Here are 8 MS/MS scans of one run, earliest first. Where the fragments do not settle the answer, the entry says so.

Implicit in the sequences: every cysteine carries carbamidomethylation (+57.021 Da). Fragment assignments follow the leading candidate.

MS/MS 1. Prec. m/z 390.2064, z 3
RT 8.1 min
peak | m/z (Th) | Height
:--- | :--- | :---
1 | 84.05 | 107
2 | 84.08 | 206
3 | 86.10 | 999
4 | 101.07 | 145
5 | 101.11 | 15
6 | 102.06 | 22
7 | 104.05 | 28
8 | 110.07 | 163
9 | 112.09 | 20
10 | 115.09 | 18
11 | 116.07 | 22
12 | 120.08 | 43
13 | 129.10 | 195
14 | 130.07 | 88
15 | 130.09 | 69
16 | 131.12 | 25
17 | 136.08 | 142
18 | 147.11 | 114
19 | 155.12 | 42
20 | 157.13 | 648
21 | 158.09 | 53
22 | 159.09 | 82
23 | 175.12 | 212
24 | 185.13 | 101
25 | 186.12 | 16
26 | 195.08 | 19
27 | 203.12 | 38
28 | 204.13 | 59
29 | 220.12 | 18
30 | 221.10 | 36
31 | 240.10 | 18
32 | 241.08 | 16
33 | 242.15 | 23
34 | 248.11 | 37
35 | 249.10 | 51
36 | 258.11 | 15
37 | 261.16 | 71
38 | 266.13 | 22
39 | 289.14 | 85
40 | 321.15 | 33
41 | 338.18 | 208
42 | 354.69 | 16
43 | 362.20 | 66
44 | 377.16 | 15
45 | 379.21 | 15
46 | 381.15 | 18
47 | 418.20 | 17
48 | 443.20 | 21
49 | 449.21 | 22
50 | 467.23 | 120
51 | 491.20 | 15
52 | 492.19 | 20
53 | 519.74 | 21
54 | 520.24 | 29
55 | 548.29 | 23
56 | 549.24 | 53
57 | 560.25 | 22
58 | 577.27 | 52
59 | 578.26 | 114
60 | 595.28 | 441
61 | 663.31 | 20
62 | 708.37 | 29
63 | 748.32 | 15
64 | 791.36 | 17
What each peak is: none
Putative peptide: no reliable match

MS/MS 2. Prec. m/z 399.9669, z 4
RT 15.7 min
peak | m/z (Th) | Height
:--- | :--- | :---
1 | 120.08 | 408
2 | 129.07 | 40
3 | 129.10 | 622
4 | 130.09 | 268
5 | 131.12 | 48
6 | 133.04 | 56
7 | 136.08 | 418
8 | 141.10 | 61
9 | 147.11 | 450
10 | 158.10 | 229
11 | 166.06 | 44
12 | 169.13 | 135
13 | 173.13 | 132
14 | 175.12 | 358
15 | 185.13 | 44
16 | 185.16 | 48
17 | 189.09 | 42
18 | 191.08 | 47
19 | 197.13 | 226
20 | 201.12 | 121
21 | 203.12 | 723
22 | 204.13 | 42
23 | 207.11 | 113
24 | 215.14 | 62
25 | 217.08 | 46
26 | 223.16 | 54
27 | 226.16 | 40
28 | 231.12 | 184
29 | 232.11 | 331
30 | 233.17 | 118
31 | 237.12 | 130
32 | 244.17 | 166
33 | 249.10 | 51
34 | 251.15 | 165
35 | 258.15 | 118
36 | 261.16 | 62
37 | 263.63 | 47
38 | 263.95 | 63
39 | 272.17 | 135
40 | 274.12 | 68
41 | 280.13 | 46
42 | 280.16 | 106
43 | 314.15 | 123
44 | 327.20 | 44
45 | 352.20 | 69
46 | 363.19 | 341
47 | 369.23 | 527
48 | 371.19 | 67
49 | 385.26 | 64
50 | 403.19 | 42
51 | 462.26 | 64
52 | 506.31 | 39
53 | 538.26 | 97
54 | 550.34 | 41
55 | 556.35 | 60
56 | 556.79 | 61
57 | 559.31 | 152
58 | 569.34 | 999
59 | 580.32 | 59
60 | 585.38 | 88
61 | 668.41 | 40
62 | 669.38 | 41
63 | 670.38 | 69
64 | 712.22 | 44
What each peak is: [(129.10, "y1-H2O+"), (130.09, "y1-NH3+"), (147.11, "y1+"), (226.16, "b2+"), (244.17, "y2+"), (327.20, "b3+"), (670.38, "y6+")]
Putative peptide: KPTREWEPLSEPK (long shot, 35%)

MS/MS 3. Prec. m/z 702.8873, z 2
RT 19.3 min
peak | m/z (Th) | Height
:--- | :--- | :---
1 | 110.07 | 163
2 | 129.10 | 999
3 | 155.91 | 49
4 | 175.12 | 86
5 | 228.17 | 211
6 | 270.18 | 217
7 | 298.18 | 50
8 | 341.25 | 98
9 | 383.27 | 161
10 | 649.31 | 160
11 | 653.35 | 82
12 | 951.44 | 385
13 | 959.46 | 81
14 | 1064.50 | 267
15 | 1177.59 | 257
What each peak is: [(175.12, "y1+"), (228.17, "b2+"), (1177.59, "y11+")]
Putative peptide: KVTNTARSSVDAR (toss-up, 60%)

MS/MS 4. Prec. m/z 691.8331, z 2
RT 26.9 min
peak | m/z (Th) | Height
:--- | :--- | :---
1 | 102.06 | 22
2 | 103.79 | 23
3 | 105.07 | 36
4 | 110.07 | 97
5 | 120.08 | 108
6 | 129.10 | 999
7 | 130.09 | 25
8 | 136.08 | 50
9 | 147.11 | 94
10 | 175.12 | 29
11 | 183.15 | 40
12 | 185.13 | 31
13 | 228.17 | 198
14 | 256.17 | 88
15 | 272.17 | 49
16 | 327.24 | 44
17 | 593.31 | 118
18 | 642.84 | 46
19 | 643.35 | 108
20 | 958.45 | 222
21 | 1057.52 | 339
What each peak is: none
Putative peptide: not identified

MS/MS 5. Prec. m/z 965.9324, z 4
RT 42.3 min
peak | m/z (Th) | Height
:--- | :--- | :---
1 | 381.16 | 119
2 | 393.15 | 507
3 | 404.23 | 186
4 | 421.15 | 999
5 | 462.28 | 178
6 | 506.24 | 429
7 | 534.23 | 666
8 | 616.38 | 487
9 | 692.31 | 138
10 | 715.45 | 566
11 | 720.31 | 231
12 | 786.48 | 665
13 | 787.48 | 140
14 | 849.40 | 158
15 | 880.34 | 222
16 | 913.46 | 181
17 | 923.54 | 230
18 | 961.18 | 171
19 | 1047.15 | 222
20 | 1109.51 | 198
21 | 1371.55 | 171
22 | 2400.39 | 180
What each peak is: none
Putative peptide: unassigned

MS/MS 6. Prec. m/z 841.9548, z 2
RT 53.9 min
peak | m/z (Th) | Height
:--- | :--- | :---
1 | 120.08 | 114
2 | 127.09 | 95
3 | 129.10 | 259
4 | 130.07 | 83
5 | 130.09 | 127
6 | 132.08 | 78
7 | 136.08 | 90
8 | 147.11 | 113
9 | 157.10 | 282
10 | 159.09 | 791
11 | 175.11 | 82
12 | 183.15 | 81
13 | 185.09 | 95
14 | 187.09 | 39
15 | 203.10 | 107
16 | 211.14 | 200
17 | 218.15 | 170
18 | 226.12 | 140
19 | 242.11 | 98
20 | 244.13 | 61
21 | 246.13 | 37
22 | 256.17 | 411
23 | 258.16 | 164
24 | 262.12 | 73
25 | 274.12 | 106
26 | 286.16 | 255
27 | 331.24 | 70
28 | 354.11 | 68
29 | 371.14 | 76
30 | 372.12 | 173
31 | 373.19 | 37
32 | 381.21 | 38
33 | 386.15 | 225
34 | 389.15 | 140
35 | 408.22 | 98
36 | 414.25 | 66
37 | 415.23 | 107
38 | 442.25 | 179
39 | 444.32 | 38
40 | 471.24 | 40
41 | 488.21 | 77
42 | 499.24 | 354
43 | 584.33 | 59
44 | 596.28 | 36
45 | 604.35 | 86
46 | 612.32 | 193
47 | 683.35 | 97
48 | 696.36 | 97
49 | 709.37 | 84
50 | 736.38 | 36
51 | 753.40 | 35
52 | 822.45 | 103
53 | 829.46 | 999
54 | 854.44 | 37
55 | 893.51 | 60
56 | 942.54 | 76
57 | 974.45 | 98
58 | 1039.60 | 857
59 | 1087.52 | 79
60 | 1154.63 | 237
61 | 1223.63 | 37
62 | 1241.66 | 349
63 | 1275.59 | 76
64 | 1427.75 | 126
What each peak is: none
Putative peptide: none found

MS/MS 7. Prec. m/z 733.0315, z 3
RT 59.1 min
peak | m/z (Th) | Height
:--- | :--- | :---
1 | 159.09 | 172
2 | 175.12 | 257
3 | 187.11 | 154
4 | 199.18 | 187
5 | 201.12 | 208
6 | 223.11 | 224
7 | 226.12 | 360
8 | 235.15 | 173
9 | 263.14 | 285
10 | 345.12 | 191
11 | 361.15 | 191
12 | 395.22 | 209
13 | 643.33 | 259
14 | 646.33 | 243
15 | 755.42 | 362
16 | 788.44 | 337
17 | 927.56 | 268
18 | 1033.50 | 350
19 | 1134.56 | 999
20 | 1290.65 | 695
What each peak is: none
Putative peptide: none found

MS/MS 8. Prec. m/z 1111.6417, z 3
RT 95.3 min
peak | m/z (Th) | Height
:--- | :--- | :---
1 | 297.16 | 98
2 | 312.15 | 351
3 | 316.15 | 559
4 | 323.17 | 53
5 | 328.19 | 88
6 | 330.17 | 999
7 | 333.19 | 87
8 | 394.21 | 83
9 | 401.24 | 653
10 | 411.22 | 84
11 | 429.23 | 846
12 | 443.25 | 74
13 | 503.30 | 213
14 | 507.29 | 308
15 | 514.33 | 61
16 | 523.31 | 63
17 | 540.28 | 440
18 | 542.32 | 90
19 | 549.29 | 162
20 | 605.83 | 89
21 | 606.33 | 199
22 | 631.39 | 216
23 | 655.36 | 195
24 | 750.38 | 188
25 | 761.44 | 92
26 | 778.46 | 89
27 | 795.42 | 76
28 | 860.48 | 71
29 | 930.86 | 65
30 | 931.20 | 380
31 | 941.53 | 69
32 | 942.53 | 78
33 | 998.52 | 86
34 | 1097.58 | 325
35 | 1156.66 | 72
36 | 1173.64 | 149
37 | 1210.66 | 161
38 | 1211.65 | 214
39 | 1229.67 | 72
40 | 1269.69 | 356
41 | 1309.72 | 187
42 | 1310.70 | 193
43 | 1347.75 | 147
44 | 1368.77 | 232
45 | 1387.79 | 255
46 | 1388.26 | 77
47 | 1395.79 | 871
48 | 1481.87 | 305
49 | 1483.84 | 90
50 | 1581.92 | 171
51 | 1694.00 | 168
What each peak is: none
Putative peptide: unknown

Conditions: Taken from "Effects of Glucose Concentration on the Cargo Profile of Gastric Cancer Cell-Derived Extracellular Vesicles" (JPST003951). The sample was prepared from Mus musculus. The study asks how glucose availability shapes the cargo of extracellular vesicles released by gastric cancer cells. GAN-KP mouse gastric cancer cells were cultured in normal glucose, high glucose or long-term high glucose (a model of chronic diabetes), and EVs from the conditioned media were profiled by proteomics and transcriptomics. The sample: strain: GAN-KP gastric cancer cells; material: extracellular vesicles from conditioned medium. The protein sample was treated with trypsin for digestion. Mass spectrometer used: Q Exactive.